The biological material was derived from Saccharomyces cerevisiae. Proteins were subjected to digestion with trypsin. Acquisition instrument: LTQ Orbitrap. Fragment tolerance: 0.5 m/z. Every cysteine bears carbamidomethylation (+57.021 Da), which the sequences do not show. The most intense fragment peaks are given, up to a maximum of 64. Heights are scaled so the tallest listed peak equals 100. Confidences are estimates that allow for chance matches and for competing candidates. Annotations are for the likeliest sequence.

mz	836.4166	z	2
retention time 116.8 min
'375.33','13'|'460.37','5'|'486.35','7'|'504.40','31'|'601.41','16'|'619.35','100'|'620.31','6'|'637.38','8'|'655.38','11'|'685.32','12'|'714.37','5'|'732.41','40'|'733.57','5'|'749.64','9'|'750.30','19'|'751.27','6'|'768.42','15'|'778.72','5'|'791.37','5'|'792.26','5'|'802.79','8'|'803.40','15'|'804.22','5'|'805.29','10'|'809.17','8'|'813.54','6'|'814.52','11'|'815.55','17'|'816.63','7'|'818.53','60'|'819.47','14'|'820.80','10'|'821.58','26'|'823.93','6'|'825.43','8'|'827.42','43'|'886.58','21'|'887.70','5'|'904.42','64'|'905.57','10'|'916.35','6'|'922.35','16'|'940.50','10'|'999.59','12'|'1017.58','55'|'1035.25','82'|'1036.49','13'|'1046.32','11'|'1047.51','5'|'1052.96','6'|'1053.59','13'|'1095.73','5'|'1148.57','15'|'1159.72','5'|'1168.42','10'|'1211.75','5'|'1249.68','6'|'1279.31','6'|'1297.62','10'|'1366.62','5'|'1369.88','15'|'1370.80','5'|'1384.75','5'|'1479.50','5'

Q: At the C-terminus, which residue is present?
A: Arginine [R].

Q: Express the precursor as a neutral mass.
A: It comes to 1670.819 Da, via (m/z − 1.00728) × 2.

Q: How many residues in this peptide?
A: 15 residues in total.

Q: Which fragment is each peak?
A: 375.33 y3, 504.40 y4, 619.35 y5, 732.41 y6, 904.42 y8, 1017.58 y9, 1148.57 y10, 1249.68 y11, 749.64 y13 2+, 655.38 b6, 768.42 b7, 940.50 b9, 1053.59 b10, 1297.62 b12, 1384.75 b13, 486.35 y4-H2O, 601.41 y5-H2O, 714.37 y6-H2O, 815.55 y7-H2O, 886.58 y8-H2O, 999.59 y9-H2O, 637.38 b6-H2O, 750.30 b7-H2O, 1366.62 b13-H2O, 827.42 p-H2O 2+, 620.31 y5 isotope, 733.57 y6 isotope, 751.27 b7-H2O isotope, 816.63 y7-H2O isotope, 887.70 y8-H2O isotope, 905.57 y8 isotope

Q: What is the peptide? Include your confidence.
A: SSFTTMLATIDESLR (99%)

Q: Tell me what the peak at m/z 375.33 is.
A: The ion observed at m/z 375.33 is y3. It represents the last 3 residues (SLR), charge 1+.